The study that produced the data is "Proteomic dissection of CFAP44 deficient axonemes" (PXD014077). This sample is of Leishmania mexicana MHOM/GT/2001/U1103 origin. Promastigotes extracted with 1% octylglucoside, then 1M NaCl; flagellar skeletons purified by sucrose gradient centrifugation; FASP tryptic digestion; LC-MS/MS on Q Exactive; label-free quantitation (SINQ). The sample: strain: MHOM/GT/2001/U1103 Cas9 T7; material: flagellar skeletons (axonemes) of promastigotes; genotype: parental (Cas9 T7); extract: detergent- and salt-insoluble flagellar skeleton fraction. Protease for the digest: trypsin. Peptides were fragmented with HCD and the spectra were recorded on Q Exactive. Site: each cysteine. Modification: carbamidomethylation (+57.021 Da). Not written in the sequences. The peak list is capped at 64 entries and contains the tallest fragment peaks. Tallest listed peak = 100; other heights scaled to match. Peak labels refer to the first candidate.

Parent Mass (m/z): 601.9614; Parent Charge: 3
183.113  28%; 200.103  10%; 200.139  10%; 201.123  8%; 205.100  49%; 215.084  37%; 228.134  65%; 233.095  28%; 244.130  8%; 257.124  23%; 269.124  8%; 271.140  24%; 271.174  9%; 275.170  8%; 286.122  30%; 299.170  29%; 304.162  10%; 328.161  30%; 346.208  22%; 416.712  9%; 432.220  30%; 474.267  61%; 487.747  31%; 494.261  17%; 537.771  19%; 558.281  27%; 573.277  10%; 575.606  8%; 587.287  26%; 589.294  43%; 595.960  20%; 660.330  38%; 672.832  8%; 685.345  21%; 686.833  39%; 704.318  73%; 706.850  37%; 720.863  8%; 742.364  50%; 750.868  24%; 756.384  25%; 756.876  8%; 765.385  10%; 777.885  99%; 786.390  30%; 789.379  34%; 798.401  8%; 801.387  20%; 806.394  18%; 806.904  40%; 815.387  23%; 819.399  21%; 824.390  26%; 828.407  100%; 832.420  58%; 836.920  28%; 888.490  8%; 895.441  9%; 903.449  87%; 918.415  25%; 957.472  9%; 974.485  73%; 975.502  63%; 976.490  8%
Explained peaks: 304.162 = y2 | 432.220 = y3 | 660.330 = y5 | 789.379 = y6 | 918.415 = y7 | 786.390 = y13^2+ | 836.920 = y14^2+ | 558.281 = y14^3+ | 233.095 = b2 | 686.833 = b12^2+ | 750.868 = b13^2+ | 815.387 = b14^2+ | 706.850 = y11-17^2+ | 777.885 = y13-17^2+ | 828.407 = y14-17^2+ | 215.084 = b2-18 | 286.122 = b3-18 | 205.100 = a2 | 595.960 = p-18^3+ | 200.103 = internal AQ | 244.130 = internal TAA | 271.140 = internal AAQ
Sequence: MTAAAQRREEVEQER, probability 0.99
Chemical formula: C71H122N26O27S | Calculated mass: 1802.8693 Da | Mass error: -3.9 ppm | Matched intensity: 40% | Precursor neutral mass: 1802.862 Da | Order taken from the database: A3-R8, V11-E12
Probable co-eluting peptide: GAVAAKDDAVER (2+), giving 228.134 = b3 | 299.170 = b4 | 474.267 = y4 | 589.294 = y5 | 704.318 = y6 | 832.420 = y7 | 903.449 = y8 | 974.485 = y9